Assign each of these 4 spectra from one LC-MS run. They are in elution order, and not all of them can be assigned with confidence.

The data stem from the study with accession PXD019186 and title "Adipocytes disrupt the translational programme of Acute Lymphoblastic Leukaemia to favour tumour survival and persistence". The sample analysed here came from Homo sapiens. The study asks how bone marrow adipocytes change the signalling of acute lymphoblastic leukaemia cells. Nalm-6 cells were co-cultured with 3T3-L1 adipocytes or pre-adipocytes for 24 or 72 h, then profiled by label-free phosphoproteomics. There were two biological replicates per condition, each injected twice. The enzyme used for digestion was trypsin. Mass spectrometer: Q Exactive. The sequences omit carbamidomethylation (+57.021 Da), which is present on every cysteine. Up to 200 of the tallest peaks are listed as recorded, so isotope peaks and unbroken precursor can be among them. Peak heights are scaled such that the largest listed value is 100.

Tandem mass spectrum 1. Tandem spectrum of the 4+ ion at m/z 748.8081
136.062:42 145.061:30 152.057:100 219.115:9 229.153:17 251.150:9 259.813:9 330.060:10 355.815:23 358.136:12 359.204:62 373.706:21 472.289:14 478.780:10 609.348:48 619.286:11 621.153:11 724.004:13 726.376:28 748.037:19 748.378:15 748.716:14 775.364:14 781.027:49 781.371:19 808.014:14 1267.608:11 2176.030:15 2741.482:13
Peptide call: SGSGS[Phospho]VGNGSSRYS[Phospho]PSQNS[Phospho]PIHHIPSR (prob. 0.15) / SGS[Phospho]GSVGNGSSRYS[Phospho]PSQNS[Phospho]PIHHIPSR (prob. 0.15) / SGSGSVGNGSS[Phospho]RYS[Phospho]PSQNS[Phospho]PIHHIPSR (prob. 0.10) / SGSGSVGNGS[Phospho]SRYS[Phospho]PSQNS[Phospho]PIHHIPSR (prob. 0.10)
The peaks do not settle the modification site.
Precursor neutral mass: 2991.203 Da
Fragment annotation, taking the likeliest candidate: b2 at 145.06, IH internal at 251.15, b5-98 at 358.14, y3 at 359.20, y6(2+) at 373.71, y4 at 472.29, y8(2+) at 478.78, y5 at 609.35, y10(2+) at 619.29, y13-98(2+) at 726.38, y13(2+) at 775.36

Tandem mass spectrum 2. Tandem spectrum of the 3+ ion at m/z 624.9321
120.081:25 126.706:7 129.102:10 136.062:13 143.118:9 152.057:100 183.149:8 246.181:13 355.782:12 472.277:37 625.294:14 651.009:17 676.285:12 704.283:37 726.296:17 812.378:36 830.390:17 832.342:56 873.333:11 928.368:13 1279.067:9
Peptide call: M[Oxidation]HGGTGFAGIDSSS[Phospho]PEVK (prob. 0.60) / M[Oxidation]HGGTGFAGIDSS[Phospho]SPEVK (prob. 0.15) / M[Oxidation]HGGTGFAGIDS[Phospho]SSPEVK (prob. 0.10)
The peaks do not settle the modification site.
Taxon: Homo sapiens; Precursor neutral mass: 1871.774 Da
Fragment annotation, taking the likeliest candidate: Imm-F at 120.08, y1-18 at 129.10, y2 at 246.18, y4 at 472.28, a7 at 676.29, b7 at 704.28, y8-98 at 830.39, b9 at 832.34, y8 at 928.37

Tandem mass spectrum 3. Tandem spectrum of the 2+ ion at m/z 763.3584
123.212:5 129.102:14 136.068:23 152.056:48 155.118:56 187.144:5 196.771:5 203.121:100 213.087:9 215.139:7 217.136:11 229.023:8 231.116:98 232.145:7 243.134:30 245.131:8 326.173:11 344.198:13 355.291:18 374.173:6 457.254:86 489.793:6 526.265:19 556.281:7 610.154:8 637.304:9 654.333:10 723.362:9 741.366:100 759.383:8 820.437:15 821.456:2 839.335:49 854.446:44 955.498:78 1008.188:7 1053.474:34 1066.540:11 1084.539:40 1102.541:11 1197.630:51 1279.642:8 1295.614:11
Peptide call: VMLETLSQS[Phospho]PQGR (prob. 0.99)
Backbone bonds with an ion: 6 of 12; Taxon: Homo sapiens; Precursor neutral mass: 1524.702 Da; Specificity: one end was not made by the enzyme
Fragment annotation: TL-28 internal at 187.14, a2 at 203.12, TL internal at 215.14, ML-28 internal at 217.14, b2 at 231.12, y2 at 232.15, LE internal at 243.13, ML internal at 245.13, b3 at 344.20, MLE internal at 374.17, y4 at 457.25, y5-98 at 526.27, b5-18 at 556.28, y6-98 at 654.33, y7-98 at 741.37, y7 at 839.34, y8-98 at 854.45, y9-98 at 955.50, y9 at 1053.47, y10-98 at 1084.54, y11-98 at 1197.63, y11 at 1295.61

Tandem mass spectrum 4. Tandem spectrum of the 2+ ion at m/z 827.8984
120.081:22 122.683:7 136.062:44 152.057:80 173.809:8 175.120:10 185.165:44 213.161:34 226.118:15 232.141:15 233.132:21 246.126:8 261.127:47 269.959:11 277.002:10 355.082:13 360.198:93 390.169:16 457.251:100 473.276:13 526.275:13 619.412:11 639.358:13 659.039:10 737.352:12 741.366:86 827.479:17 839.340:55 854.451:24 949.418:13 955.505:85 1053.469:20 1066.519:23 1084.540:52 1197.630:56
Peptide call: LVM[Oxidation]LETLSQS[Phospho]PQGR (prob. 0.98)
Backbone bonds with an ion: 8 of 13; Taxon: Homo sapiens; Precursor neutral mass: 1653.782 Da; Specificity: one end was not made by the enzyme
Fragment annotation: y1 at 175.12, a2 at 185.17, b2 at 213.16, PQ internal at 226.12, y2 at 232.14, M[Oxidation]L-28 internal at 233.13, M[Oxidation]L internal at 261.13, b3 at 360.20, M[Oxidation]LE internal at 390.17, y4 at 457.25, b4 at 473.28, y5-98 at 526.28, y7-98 at 741.37, y7 at 839.34, y8-98 at 854.45, y9-98 at 955.51, y9 at 1053.47, y10-98 at 1084.54, b11-98 at 1197.63